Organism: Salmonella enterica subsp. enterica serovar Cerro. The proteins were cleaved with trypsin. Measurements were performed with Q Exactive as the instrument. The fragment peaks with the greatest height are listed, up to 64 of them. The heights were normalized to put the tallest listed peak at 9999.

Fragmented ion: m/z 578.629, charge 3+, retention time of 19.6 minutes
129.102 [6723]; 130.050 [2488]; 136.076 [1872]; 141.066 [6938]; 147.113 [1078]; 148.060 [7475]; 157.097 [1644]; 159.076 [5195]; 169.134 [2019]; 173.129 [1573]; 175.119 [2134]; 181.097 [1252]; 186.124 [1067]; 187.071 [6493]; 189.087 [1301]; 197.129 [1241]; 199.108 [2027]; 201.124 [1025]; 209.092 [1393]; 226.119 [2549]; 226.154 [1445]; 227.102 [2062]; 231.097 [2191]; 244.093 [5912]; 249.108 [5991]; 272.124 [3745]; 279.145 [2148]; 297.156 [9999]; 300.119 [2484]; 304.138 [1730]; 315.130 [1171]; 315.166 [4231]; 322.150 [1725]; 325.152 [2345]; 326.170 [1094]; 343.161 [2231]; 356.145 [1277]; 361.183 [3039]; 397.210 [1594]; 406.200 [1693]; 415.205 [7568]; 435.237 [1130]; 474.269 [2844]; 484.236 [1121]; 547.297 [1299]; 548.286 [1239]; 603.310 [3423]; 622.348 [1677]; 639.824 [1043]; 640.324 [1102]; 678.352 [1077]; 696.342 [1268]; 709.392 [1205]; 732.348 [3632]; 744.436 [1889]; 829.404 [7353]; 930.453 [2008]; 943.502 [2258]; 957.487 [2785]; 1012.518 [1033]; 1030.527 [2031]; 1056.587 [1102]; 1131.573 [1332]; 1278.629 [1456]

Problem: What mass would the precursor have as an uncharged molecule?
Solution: The expression (m/z − 1.00728) × 3 evaluates to 1732.865 Da.

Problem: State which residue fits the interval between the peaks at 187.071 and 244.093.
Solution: The gap amounts to 57.022; the matching residue is glycine (G) at residue mass 57.021.

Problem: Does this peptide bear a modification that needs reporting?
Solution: No, nothing to report.

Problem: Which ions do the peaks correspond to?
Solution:
mz,ion
148.06,y1
249.11,y2
732.35,y7
957.49,y9
1278.63,y12
639.82,y12++
187.07,b2
244.09,b3
343.16,b4
640.32,b7
130.05,y1-H2O
231.10,y2-H2O
325.15,b4-H2O
159.08,a2
315.17,a4
272.12,DGV internal
304.14,PSH-H2O internal
322.15,PSH internal
326.17,PVE internal
397.21,PVEA internal
435.24,LPSH internal
547.30,PSHPK internal

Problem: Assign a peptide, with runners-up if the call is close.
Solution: ADGVLPSHPKPVEASTE
ID confidence: 0.99

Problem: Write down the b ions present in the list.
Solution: b2, b3, b4 and b7.

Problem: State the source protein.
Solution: Alanine transaminase (A6E75_04555, A0A2T9QCG8), residues 396 to 412 (not unique: other genes encoding it, 1).